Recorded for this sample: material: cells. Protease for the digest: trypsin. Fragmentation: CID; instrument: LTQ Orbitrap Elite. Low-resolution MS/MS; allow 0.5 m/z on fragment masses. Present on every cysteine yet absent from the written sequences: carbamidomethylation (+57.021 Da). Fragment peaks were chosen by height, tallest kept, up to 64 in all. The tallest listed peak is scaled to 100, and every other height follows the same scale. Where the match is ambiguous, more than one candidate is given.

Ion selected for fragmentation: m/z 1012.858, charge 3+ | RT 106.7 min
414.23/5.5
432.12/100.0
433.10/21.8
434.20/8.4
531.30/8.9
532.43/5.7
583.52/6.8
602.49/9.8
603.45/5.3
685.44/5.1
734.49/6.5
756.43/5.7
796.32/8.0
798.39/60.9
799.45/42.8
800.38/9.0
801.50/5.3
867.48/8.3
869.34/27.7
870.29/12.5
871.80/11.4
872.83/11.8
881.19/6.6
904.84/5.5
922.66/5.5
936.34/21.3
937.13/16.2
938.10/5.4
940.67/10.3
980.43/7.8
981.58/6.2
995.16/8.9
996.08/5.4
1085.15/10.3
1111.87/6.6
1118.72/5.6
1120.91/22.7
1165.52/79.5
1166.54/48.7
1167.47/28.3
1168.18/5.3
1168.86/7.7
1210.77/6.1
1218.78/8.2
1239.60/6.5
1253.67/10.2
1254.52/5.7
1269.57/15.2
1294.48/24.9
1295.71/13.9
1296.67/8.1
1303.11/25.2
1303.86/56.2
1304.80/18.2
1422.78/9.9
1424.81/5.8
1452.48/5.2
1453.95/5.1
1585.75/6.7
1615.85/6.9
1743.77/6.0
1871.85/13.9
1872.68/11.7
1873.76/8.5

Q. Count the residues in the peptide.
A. It has 29 residues.

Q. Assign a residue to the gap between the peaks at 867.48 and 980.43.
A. Measured gap 112.95 versus residue mass 113.08: a match to leucine or isoleucine (L/I).

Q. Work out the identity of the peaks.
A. 432.12 [y4] | 531.30 [y5 +V] | 798.39 [y8 +PVA] | 869.34 [y9 +A] | 1165.52 [y12 +PQA] | 583.52 [y12^2+] | 1422.78 [y14 +QE] | 1585.75 [y15 +Y] | 1120.91 [y21^2+] | 796.32 [b8] | 867.48 [b9 +A] | 980.43 [b10 +L] | 871.80 [b16^2+] | 1871.85 [b17 +E] | 936.34 [b17^2+] | 1253.67 [b24^2+] | 1303.11 [b25^2+ +V] | 904.84 [y17-H2O^2+] | 433.10 [y4 isotope] | 870.29 [y9 isotope] | 981.58 [b10 isotope] | 1166.54 [y12 isotope] | 1872.68 [b17 isotope]

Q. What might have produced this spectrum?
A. LARPGSDVALDDQLYQEPQAAPVAVPMGK - almost certain, 99%

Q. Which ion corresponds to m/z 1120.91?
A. m/z 1120.91 is identified as y21^2+, representing the last 21 residues (ALDDQLYQEPQAAPVAVPMGK), charge 2+.

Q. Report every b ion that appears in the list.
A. b8, b9, b10, b16, b17, b24 and b25.

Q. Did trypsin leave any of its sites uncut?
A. None present.